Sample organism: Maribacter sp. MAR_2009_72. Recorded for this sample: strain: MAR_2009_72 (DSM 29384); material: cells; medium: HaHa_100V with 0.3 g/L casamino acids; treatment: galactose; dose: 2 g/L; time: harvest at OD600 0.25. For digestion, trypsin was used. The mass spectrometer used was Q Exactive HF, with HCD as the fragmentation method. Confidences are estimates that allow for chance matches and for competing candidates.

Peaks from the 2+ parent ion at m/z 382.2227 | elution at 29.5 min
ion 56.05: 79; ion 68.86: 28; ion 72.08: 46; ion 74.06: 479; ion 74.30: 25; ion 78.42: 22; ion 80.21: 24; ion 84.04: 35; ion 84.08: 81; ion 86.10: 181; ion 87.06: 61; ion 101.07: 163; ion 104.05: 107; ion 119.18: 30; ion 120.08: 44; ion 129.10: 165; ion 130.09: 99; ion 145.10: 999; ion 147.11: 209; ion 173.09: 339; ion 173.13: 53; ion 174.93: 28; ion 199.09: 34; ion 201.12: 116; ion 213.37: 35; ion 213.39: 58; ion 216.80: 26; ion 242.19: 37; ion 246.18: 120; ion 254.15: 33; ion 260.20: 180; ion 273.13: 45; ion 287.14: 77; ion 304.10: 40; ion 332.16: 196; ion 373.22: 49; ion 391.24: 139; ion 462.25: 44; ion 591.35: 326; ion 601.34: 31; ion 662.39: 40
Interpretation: TASLMLK (confidence 99%)
Mods: none | Monoisotopic mass: 762.4310 Da | Mass error: -0.1 ppm | Explained intensity: 77% | Cleavages seen: 5 of 6 | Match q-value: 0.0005
Fragment matches:
y1+: 147.11
y2+: 260.20
y3+: 391.24
y5+: 591.35
y6+: 662.39
b2+: 173.09
y1-H2O+: 129.10
y1-NH3+: 130.09
y2-H2O+: 242.19
a1+: 74.06
a2+: 145.10
precursor-H2O++: 373.22
internal SL-CO: 173.13
internal SL: 201.12
internal SLM: 332.16
imm(K-NH3): 84.08
imm(L/I): 86.10
imm(M): 104.05